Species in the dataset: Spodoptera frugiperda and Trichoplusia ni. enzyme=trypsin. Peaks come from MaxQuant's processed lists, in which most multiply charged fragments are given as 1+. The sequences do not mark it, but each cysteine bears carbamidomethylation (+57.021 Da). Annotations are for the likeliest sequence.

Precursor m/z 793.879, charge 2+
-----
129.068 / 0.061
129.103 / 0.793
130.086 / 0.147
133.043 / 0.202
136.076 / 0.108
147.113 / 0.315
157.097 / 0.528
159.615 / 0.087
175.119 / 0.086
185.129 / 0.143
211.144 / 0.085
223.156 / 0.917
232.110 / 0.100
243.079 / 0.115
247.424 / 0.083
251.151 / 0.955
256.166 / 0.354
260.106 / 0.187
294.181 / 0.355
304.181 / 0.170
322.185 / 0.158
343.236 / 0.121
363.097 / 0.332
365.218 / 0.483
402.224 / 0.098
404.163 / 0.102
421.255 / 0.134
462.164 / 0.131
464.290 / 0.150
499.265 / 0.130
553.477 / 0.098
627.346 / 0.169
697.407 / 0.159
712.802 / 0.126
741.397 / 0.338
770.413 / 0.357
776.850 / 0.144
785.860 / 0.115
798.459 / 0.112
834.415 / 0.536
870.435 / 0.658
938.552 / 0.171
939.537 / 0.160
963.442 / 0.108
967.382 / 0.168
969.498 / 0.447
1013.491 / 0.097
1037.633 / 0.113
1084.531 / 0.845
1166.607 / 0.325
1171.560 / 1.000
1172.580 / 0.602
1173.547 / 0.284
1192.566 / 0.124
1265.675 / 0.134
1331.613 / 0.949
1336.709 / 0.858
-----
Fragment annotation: 129.103 a2, 130.086 y1-NH3, 133.043 immonium C(cam), 136.076 immonium Y, 147.113 y1, 157.097 b2, 232.110 int. VC-CO, 256.166 b3, 260.106 int. VC, 294.181 y2, 363.097 int. CSD, 365.218 y3, 462.164 int. VCSD, 464.290 y4, 627.346 y5, 741.397 y6, 870.435 y7, 969.498 y8, 1084.531 y9, 1171.560 y10, 1331.613 y11
Proposed peptide: GVVCSDVENYVAFK - firm, 99%
Modifications: only the fixed ones; Molecular formula: C70H107N17O23S; Source protein: Carboxylic ester hydrolase (LOC113497344, A0A7E5VX24); Organism: Trichoplusia ni; Observed mass: 1585.743 Da; Order not shown by the fragments: G1-V2